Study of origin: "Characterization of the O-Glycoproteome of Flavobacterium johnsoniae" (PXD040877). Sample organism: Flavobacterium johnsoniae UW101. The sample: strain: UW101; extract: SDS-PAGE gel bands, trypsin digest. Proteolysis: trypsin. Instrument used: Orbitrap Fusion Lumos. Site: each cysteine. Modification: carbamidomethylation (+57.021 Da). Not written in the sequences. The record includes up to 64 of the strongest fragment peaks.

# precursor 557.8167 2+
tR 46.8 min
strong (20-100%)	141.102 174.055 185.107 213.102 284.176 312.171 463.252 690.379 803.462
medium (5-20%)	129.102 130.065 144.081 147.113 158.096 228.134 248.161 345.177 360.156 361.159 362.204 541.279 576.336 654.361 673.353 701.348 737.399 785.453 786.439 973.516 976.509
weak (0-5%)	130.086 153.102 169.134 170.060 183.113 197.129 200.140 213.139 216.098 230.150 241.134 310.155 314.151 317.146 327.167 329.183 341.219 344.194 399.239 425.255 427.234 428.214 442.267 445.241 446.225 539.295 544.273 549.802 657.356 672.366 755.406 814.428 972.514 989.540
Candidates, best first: {"(+26.02)-VWINLTNTK": 0.85}
Mods: an acetaldehyde adduct on the N-terminus | Theoretical neutral mass: 1113.6182 Da | Precursor error: +0.5 ppm | Cleavages seen: 8 of 8 | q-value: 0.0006 | Taxon: Flavobacterium johnsoniae | Neutral mass: 1113.619 Da
Peaks accounted for: 129.102 y_1-H2O, 130.086 y_1-NH3, 147.113 y_1, 200.140 int. IN-CO, 216.098 int. TN, 228.134 int. IN, 230.150 y_2-H2O, 248.161 y_2, 284.176 a_2, 312.171 b_2, 317.146 int. TNT, 329.183 int. NLT, 341.219 int. INL, 344.194 y_3-H2O, 345.177 y_3-NH3, 362.204 y_3, 425.255 b_3, 442.267 int. INLT, 445.241 y_4-H2O, 446.225 y_4-NH3, 463.252 y_4, 539.295 b_4, 576.336 y_5, 672.366 y_6-H2O, 673.353 y_6-NH3, 690.379 y_6, 785.453 y_7-H2O, 786.439 y_7-NH3, 803.462 y_7, 972.514 y_8-NH3, 989.540 y_8